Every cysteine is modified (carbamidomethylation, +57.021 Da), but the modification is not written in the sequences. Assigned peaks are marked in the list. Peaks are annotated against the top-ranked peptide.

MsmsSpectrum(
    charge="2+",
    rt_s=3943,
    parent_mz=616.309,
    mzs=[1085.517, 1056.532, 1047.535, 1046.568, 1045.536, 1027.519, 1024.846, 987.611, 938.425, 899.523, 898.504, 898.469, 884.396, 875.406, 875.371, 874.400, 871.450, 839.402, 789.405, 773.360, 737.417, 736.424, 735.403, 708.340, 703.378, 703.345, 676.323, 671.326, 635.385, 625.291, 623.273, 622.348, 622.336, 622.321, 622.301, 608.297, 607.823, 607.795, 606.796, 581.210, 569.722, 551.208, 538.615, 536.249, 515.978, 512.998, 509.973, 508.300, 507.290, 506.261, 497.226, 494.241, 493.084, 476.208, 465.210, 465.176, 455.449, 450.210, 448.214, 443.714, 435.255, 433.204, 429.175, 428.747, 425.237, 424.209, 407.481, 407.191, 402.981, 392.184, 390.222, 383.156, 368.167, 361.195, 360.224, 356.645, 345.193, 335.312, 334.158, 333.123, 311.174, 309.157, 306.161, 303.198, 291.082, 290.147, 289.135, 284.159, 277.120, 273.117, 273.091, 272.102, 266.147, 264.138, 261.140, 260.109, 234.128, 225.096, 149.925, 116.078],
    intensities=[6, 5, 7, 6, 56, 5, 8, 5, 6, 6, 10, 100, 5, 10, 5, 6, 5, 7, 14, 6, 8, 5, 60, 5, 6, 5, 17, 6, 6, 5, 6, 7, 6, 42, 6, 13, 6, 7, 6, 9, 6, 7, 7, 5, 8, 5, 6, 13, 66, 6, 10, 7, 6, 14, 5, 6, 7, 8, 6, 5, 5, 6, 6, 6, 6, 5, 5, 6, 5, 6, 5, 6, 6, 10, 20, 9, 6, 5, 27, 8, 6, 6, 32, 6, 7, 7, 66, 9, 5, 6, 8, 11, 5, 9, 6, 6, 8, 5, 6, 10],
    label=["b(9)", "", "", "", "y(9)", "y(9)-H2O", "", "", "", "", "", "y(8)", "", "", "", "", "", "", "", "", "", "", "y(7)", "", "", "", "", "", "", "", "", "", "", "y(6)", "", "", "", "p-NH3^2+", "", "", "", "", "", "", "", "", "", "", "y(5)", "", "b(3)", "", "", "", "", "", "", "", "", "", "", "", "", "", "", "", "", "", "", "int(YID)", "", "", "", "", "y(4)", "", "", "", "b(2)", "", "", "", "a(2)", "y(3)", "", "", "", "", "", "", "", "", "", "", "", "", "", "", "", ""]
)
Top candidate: WFYIDFGGVK
Confidence: very high
Theoretical neutral mass: 1230.6073 Da
Bond coverage: 8 of 9
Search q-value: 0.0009
Protein match: Electrogenic aspartate/glutamate antiporter SLC25A13, mitochondrial (SLC25A13, Q9UJS0)
Observed mass: 1230.603 Da

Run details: Taxon: Homo sapiens. Recorded for this sample: strain: FreeStyle 293-F; material: cells; treatment: vehicle (DMSO); time: 10 min. The peptides result from digestion with trypsin.